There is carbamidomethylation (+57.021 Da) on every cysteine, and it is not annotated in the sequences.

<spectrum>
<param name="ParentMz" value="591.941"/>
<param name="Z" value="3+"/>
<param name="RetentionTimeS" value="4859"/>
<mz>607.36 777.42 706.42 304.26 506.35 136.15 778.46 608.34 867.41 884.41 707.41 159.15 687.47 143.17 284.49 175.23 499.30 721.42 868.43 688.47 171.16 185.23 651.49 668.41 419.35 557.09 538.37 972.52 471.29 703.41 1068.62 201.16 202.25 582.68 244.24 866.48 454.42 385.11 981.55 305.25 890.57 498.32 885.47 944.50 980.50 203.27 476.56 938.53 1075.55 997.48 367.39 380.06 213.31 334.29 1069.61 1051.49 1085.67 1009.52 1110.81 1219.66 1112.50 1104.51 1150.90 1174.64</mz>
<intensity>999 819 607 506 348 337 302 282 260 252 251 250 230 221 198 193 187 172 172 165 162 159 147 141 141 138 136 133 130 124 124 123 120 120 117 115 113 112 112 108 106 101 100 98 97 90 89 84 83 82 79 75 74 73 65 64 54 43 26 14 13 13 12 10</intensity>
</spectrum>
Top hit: ESNWFGYIAVTSDER, probability 0.98
Chemical formula: C79H112N20O27; Calculated monoisotopic mass: 1772.8006 Da; Bond coverage: 10 of 14; Precursor neutral mass: 1772.801 Da
Assigned peaks: imm. Y at 136.15; imm. W at 159.15; y1 at 175.23; y2 at 304.26; y3 at 419.35; b4-18 or b8^2+ at 499.30; y4 at 506.35; y5 at 607.36; y5 M+1 at 608.34; b6-18 at 703.41; y6 at 706.42; y6 M+1 at 707.41; b6 at 721.42; y7 at 777.42; y7 M+1 at 778.46; b7-18 at 866.48; b7-17 at 867.41; b7-17 M+1 at 868.43; b7 at 884.41; b7 M+1 at 885.47; y8 at 890.57; b8-17 at 980.50; b8 at 997.48; b9-17 at 1051.49; b9 at 1068.62; b9 M+1 at 1069.61; y10 at 1110.81

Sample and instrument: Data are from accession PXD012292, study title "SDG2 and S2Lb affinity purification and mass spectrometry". Sampled organism(s): Arabidopsis thaliana. Conditions of this sample: material: seedlings; time: 10 days old. Proteins were cut into peptides with trypsin. Spectrometer: Orbitrap Fusion. Fragment tolerance: 0.5 m/z.